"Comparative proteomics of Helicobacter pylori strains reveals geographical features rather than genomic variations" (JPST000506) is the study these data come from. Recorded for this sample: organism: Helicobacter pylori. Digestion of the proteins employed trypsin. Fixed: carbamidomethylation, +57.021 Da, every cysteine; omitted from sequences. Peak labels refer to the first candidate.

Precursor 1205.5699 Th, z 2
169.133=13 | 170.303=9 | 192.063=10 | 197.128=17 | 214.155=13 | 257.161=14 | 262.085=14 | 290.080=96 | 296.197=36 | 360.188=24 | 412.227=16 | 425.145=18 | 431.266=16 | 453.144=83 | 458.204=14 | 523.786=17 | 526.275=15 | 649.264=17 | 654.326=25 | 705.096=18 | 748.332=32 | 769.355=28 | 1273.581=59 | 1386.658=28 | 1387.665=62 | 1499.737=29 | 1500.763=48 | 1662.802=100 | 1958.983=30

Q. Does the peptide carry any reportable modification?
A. No, none to report.

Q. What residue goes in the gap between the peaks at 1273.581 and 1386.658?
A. The gap equals 113.077 and corresponds to leucine or isoleucine (L/I), which has a residue mass of 113.084.

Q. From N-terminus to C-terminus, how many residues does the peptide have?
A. The peptide has 19 residues.

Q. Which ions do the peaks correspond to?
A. 412.227: y3 +HQK; 526.275: y4 +N; 654.326: y5 +Q; 769.355: y6 +D; 1273.581: y10; 1386.658: y11 +I; 1499.737: y12 +L; 1662.802: y13 +Y; 290.080: b2 +CE; 453.144: b3 +Y; 649.264: b5 +PV; 748.332: b6 +V; 257.161: y2-H2O; 262.085: a2; 425.145: a3; 169.133: int(PV-CO); 197.128: int(PV); 296.197: int(PVV); 360.188: int(YPV)

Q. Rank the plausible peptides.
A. CEYPVVYLIEDFIDQNHQK (high)

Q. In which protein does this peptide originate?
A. CTP synthase (pyrG, A0ABD7CBZ8, Helicobacter pylori), residues 407 to 425.

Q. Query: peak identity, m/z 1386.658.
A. m/z 1386.658 = y11; the last 11 residues (IEDFIDQNHQK), charge 1+.

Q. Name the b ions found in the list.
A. b2, b3, b5 and b6.